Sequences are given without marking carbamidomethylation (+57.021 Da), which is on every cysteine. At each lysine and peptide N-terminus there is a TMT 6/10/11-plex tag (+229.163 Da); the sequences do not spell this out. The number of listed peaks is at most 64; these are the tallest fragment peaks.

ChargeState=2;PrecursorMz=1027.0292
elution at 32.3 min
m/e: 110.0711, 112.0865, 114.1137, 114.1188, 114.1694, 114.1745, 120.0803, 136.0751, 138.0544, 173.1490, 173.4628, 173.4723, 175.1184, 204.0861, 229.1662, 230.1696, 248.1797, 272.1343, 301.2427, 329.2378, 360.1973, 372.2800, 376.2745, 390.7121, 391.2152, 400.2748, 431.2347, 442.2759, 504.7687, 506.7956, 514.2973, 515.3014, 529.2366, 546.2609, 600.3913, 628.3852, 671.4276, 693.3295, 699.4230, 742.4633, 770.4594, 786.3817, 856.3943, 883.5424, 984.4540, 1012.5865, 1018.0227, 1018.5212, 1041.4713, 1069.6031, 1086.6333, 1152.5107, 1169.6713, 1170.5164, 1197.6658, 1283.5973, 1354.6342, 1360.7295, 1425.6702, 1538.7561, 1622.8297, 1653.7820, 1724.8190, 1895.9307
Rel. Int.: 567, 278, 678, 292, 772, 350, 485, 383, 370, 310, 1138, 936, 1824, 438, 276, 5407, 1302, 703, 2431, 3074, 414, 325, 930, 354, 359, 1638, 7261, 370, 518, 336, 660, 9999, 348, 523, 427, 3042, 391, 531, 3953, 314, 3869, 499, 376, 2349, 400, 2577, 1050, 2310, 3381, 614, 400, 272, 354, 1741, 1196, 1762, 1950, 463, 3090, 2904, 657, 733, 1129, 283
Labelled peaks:
  112.0865 Imm-R-NH3
  120.0803 Imm-F
  136.0751 Imm-Y
  175.1184 y1
  230.1696 cleaved tag
  272.1343 y2-NH3
  301.2427 a1
  329.2378 b1
  360.1973 y3
  372.2800 a2
  400.2748 b2
  431.2347 y4
  515.3014 b3
  529.2366 y5-NH3
  546.2609 y5
  600.3913 a4
  628.3852 b4
  671.4276 a5
  693.3295 y6
  699.4230 b5
  742.4633 a6
  770.4594 b6
  856.3943 y7
  883.5424 b7
  984.4540 y8
  1012.5865 b8
  1018.0227 precursor-H2O^2
  1018.5212 precursor-NH3^2
  1041.4713 y9
  1069.6031 b9
  1152.5107 y10-H2O
  1169.6713 a10
  1170.5164 y10
  1197.6658 b10
  1283.5973 y11
  1354.6342 y12
  1360.7295 b11
  1425.6702 y13
  1538.7561 y14
  1622.8297 b13
  1653.7820 y15
  1724.8190 y16
Call: VADIAALEGQYFDAANR (0.99)
Elemental formula: C88[13C]4H142N23[15N]O29
Bonds covered: 15 of 16
Source protein: Vesicular-fusion protein sec17-like protein (CTHT_0008760, G0S051)
Protein's organism: Chaetomium thermophilum
Order not shown by the fragments: A15-N16

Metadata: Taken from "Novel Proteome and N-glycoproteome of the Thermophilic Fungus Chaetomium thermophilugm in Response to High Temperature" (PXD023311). The biological material was derived from Thermochaetoides thermophila. The sample: strain: CGMCC 3.17990; material: mycelium; medium: CCM medium; time: 3 days growth; temperature: 30, 50 and 55 °C mixed in one TMT set; fraction: 15. Proteins were cut into peptides with trypsin. MS2 spectra: HCD, acquired on Q Exactive Plus.